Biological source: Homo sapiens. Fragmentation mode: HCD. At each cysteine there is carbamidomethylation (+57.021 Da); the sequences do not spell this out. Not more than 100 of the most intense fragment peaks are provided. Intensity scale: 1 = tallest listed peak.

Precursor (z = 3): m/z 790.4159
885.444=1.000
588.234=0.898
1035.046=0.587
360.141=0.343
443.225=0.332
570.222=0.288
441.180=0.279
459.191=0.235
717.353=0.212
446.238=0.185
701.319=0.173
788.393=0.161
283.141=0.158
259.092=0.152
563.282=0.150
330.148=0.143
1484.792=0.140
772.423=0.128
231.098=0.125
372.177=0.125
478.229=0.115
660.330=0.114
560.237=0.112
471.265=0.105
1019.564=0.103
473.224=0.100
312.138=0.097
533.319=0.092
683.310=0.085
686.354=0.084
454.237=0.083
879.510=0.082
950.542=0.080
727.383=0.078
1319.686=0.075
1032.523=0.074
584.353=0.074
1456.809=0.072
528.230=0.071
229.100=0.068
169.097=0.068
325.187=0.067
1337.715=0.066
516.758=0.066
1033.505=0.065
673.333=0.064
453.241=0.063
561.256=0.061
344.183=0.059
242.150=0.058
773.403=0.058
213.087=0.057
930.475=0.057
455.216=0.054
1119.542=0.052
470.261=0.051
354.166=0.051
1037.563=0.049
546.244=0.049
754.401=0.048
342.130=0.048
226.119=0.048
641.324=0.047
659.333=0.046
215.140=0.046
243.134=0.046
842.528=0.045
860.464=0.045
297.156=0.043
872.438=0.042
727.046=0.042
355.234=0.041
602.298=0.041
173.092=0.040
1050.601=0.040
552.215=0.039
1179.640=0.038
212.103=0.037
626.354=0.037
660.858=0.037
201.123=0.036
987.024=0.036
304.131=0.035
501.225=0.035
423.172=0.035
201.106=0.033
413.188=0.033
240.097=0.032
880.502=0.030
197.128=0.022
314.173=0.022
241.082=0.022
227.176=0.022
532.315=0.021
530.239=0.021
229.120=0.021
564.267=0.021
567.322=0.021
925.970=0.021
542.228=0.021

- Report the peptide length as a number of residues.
  It contains 23 residues.

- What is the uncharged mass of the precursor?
  (m/z − 1.00728) × 3 = 2368.226 Da.

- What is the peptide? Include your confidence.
  ATQPLNGRVIEASFPAGVDSSPR
Match confidence: 0.99

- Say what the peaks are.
  446.238 y4, 561.256 y5, 660.330 y6, 717.353 y7, 788.393 y8, 885.444 y9, 443.225 y9^2, 1032.523 y10, 516.758 y10^2, 1119.542 y11, 1035.046 y20^2, 173.092 b2, 1050.601 b10, 1179.640 b11, 1337.715 b13, 1484.792 b14, 283.141 b3-H2O, 1319.686 b13-H2O, 660.858 b13-NH3^2, 226.119 PAG internal, 314.173 IEA internal, 325.187 PLN internal

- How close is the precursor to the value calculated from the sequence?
  Calculated m/z: 790.4118; error: +5.2 ppm.